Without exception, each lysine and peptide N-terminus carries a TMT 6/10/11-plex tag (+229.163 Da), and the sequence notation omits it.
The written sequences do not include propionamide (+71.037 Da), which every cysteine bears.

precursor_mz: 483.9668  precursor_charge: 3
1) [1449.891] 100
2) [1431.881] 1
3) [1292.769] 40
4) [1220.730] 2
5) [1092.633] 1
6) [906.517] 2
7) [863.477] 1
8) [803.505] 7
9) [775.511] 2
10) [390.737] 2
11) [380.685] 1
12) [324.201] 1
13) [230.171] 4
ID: KSEPSSK (high)
PTMs: only the fixed ones; Monoisotopic mass: 1448.8807 Da; Matched intensity: 70%; Observed mass: 1448.879 Da
Interpreted peaks:
1) [1449.891] 100 <precursor>
2) [1431.881] 1 <n/a>
3) [1292.769] 40 <n/a>
4) [1220.730] 2 <n/a>
5) [1092.633] 1 <n/a>
6) [906.517] 2 <n/a>
7) [863.477] 1 <y6>
8) [803.505] 7 <b3>
9) [775.511] 2 <a3>
10) [390.737] 2 <n/a>
11) [380.685] 1 <n/a>
12) [324.201] 1 <y4++>
13) [230.171] 4 <intact tag>

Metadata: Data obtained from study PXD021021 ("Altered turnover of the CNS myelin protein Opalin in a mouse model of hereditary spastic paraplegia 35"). The sample derives from Mus musculus. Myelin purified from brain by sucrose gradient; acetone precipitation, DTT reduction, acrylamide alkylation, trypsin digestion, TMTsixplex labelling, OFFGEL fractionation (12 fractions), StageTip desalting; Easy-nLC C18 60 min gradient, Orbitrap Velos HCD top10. Conditions of this sample: material: brain myelin; mixed conditions: wild type and FA2H knockout at 6, 13 and 17 months. The peptides come from proteins digested with trypsin. Source instrument: LTQ Orbitrap Velos. Fragment peaks have been charge-reduced to 1+ wherever their charge could be determined.